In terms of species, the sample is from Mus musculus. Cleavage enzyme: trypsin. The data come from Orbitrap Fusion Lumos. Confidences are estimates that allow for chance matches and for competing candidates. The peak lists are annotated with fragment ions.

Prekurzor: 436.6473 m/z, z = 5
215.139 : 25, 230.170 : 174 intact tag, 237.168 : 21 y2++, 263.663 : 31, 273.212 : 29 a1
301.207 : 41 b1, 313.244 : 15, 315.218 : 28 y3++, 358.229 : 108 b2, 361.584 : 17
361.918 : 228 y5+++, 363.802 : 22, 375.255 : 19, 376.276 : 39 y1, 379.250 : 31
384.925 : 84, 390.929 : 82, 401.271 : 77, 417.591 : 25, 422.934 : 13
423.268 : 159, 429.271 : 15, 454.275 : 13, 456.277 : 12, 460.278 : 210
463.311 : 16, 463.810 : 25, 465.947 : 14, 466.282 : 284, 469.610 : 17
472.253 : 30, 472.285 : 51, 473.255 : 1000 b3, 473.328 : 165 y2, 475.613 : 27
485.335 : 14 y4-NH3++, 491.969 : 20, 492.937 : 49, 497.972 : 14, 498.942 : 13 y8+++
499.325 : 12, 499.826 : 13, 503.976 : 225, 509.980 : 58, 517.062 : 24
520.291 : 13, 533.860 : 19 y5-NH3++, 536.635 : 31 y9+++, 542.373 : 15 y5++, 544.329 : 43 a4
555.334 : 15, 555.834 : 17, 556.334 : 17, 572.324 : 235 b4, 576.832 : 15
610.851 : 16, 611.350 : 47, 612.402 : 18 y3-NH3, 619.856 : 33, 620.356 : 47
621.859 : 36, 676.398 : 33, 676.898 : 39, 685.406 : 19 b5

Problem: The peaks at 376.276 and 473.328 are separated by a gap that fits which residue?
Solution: The two peaks differ by 97.052; this matches proline (P), residue mass 97.053.

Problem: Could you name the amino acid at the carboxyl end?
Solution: It is lysine (K).

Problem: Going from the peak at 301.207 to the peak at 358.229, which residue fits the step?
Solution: With a residue mass of 57.021, glycine (G) matches the gap of 57.022.

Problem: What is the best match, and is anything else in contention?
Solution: [+229.1629]-AGDVLEDS[+79.9663]PK[+229.1629]RPK[+229.1629] [secure]

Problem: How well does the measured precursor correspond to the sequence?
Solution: The expected m/z is 436.6476, making the error -0.8 ppm.

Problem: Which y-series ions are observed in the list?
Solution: y1, y2, y3, y5, y8 and y9.